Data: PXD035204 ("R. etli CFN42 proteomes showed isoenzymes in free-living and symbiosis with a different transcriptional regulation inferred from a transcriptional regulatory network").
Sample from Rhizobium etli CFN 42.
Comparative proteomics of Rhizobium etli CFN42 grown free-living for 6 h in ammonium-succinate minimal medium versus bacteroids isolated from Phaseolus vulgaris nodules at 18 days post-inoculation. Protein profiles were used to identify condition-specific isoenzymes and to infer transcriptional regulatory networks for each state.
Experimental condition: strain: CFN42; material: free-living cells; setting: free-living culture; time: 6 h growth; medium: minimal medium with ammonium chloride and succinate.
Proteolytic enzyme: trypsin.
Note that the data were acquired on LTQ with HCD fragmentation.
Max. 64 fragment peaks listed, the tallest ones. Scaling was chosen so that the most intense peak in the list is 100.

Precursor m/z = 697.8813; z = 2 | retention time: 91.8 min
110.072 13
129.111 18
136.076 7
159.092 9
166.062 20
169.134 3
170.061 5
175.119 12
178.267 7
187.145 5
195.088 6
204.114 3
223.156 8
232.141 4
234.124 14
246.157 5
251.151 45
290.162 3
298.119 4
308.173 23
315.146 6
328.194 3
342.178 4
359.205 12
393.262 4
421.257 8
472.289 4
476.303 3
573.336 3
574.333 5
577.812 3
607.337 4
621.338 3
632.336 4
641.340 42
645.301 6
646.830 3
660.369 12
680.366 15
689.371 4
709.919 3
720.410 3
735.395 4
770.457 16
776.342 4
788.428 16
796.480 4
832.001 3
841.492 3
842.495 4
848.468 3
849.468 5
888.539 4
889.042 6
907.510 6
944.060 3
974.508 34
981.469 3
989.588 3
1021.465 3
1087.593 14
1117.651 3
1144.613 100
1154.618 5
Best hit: IHGLWQSTLPSR [99%]
Modifications: none | Molecular formula: C63H99N19O17 | Calculated mass: 1393.7466 Da | Intensity explained: 64% | Bond coverage: 10 of 11 | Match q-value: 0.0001 | Protein: DNA 3'-5' helicase (uvrD2, Q2K6E9) | Location: 652-663 | Organism: Rhizobium etli | Observed mass: 1393.748 Da
Fragment ions: 110.07 -> H immonium, 159.09 -> W immonium, 175.12 -> y1, 195.09 -> internal HG, 223.16 -> a2, 251.15 -> b2, 290.16 -> b3-H2O, 308.17 -> b3, 315.15 -> internal WQ, 342.18 -> y3-NH3, 359.21 -> y3, 393.26 -> a4, 421.26 -> b4, 472.29 -> y4, 573.34 -> y5, 607.34 -> b5, 632.34 -> y11-H2O^2, 641.34 -> y11^2, 660.37 -> y6, 689.37 -> precursor-NH3^2, 735.40 -> b6, 788.43 -> y7, 974.51 -> y8, 1087.59 -> y9, 1144.61 -> y10
Likely co-fragmented peptide: IVHEAAVAGVDGQAPVTAAVGR/3 at m/z 696.71, with 232.14 -> y2, 574.33 -> y6, 621.34 -> b6, 720.41 -> b7, 770.46 -> y8, 841.49 -> y9, 848.47 -> b9